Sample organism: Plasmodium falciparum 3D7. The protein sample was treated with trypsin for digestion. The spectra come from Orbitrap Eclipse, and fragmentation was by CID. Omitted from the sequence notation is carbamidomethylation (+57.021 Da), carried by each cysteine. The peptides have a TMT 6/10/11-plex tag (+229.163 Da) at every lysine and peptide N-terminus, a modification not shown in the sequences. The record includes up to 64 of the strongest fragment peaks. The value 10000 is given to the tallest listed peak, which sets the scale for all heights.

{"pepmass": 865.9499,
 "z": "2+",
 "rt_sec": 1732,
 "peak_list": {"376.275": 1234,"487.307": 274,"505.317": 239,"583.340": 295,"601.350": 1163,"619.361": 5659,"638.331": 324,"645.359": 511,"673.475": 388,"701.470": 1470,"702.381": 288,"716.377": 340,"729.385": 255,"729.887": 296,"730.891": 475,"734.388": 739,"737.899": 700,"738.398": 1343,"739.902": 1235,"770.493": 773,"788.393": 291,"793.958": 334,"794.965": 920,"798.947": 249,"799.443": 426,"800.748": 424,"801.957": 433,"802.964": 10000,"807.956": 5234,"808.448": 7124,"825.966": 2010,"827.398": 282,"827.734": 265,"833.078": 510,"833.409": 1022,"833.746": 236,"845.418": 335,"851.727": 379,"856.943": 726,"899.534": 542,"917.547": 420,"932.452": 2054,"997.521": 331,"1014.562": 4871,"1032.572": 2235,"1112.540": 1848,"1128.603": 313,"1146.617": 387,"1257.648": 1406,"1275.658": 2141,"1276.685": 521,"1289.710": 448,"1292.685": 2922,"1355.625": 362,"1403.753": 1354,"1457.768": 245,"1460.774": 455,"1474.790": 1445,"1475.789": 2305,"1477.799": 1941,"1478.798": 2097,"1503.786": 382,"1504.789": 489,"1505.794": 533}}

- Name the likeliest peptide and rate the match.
  NKS[Phospho]EDNEK (99%)

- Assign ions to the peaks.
  y1: 376.275
y2: 505.317
y3: 619.361
y4: 734.388
b2: 701.470
b4: 997.521
b5: 1112.540
b7: 1355.625
y2-H2O: 487.307
y3-H2O: 601.350
y4-H2O: 716.377
y5-H2O: 845.418
y6-H3PO4: 932.452
y7-H3PO4: 1289.710
y7-H3PO4 2+: 645.359
b3-H3PO4: 770.493
b4-H3PO4: 899.534
b5-H3PO4: 1014.562
b6-H3PO4: 1128.603
b7-H3PO4: 1257.648
a2: 673.475
precursor-H2O 2+: 856.943

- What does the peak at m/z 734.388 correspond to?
  The peak at m/z 734.388 comes from y4, that is, the last 4 residues (DNEK), charge 1+.

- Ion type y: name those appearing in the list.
  y1, y2, y3 and y4.

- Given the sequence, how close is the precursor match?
  Calc. m/z 865.9501, error -0.2 ppm.